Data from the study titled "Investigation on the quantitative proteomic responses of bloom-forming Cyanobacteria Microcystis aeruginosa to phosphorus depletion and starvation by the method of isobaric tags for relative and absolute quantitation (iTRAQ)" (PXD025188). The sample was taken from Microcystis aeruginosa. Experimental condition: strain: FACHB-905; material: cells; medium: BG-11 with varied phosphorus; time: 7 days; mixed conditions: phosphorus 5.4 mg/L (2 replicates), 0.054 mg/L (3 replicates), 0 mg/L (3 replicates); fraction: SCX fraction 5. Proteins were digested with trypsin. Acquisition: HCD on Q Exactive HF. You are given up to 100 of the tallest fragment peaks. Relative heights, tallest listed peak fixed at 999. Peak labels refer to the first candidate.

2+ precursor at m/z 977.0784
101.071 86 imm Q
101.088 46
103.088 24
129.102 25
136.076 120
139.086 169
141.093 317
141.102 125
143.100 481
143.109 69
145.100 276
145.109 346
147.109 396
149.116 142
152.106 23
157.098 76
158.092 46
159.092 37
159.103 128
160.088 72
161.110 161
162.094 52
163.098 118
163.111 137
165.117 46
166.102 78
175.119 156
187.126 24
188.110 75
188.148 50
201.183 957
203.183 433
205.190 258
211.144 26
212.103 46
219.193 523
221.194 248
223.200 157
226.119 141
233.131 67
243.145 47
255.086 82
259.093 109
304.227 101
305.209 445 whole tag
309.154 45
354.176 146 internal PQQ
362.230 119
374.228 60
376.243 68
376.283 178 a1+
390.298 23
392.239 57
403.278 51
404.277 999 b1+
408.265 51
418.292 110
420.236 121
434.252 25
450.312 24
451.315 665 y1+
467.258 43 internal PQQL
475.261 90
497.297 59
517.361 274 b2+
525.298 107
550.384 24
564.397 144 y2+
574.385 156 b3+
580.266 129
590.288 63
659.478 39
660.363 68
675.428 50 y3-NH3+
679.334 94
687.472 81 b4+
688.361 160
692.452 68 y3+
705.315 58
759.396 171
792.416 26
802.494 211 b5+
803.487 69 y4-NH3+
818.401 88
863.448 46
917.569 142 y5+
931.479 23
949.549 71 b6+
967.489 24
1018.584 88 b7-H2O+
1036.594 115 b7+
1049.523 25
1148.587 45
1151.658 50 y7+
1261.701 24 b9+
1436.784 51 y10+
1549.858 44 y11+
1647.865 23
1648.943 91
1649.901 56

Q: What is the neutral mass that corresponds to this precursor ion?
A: That works out to 1952.142 Da: (m/z − 1.00728) × 2.

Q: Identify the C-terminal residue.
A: Lysine [K].

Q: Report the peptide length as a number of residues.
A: Number of residues: 12.

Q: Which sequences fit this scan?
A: (itraq8)-VIGLDFSPQQLK(itraq8) - 99%

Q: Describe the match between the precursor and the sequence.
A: Computed m/z 977.0851, giving -6.8 ppm error.

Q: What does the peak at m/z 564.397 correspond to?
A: The peak at m/z 564.397 belongs to y2+, i.e. the last 2 residues (LK), charge 1+.

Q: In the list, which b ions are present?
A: b1, b2, b3, b4, b5, b6, b7 and b9.

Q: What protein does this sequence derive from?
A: 2-phytyl-1,4-naphtoquinone methyltransferase (menG, B0JPN2), residues 78 to 89.